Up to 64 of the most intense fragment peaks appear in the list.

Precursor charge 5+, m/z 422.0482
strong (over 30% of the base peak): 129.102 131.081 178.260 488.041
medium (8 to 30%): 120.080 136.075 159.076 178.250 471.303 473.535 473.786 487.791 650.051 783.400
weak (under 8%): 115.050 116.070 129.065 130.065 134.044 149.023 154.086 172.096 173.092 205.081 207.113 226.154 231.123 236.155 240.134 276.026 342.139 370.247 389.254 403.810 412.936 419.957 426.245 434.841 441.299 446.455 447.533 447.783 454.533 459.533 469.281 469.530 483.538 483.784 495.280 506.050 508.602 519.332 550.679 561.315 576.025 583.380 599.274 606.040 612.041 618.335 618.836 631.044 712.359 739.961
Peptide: SAGGGQKVRLLKKALEKHAD
Certainty: 0.90
Could also be: none found
Modifications: none | Precursor error: -1.1 ppm | Matched intensity: 19% | Bond coverage: 9 of 19 | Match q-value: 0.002 | Species: Homo sapiens | Residues the ladder does not order: S1-A2, G5-K13, E16-K17
What each peak is: 131.081: a(2); 134.044: y(1); 159.076: b(2); 205.081: y(2); 342.139: y(3); 599.274: y(5); 612.041: y(16)+++; 631.044: y(17)+++; 650.051: y(18)+++; 712.359: y(6); 783.400: y(7)

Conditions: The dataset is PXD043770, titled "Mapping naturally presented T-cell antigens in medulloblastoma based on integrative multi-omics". Biological source: Homo sapiens. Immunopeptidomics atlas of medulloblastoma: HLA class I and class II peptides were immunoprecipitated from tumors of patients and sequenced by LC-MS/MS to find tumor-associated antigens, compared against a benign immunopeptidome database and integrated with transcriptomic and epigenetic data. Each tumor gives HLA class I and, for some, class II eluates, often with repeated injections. The sample: material: brain tumor tissue; clinical group: medulloblastoma; extract: HLA class II immunoprecipitation (Tü39 and L243). The analysis was done without digesting the sample with a protease. The instrument was Orbitrap Fusion Lumos, and the fragmentation method was HCD.